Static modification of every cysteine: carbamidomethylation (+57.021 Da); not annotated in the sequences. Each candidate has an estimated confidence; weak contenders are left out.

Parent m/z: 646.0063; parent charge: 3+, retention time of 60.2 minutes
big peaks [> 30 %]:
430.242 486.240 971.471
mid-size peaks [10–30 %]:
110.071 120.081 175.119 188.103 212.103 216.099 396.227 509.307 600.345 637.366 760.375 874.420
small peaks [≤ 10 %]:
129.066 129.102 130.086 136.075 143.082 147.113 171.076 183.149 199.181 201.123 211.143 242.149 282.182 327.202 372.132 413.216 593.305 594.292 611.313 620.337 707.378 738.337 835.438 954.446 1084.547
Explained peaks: 175.119 is y1 +R | 430.242 is y4 +PSA | 600.345 is y6 +GL | 760.375 is y7 +C | 874.420 is y8 +N | 971.471 is y9 +P | 486.240 is y9++ | 1084.547 is y10 +I | 216.099 is b2 +NT | 611.313 is b6 | 413.216 is y4-NH3 | 954.446 is y9-NH3 | 593.305 is b6-H2O | 594.292 is b6-NH3 | 707.378 is b7-NH3 | 188.103 is a2 | 183.149 is internal-PL-CO | 211.143 is internal-PL | 212.103 is internal-PN | 242.149 is internal-LQ | 282.182 is internal-PLA | 372.132 is internal-PNC | 396.227 is internal-PLAN | 509.307 is internal-PLANL | 637.366 is internal-PLANLQ
Ranked matches:
1) NTPLANLQIPNCGLPSAR: 0.99
Precursor mass error: -1.3 ppm | Explained intensity: 78% | Cleavages seen: 9 of 17 | Measured neutral mass: 1934.997 Da | Residues the ladder does not order: N1-T2, P3-N6, L7-Q8, G13-L14, P15-A17

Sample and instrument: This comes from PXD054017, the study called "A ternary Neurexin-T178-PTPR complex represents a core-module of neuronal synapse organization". Species listed for the study: Mus musculus and Rattus norvegicus. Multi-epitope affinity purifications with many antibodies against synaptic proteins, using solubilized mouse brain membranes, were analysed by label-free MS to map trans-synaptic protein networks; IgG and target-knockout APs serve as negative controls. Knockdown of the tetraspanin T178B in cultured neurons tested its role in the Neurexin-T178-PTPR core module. Conditions of this sample: genotype: T178B knockdown (shRNA); treatment: affinity purification with anti-PTPRS; method: Q Exactive HF-X, HCD top25. Proteins were subjected to digestion with trypsin.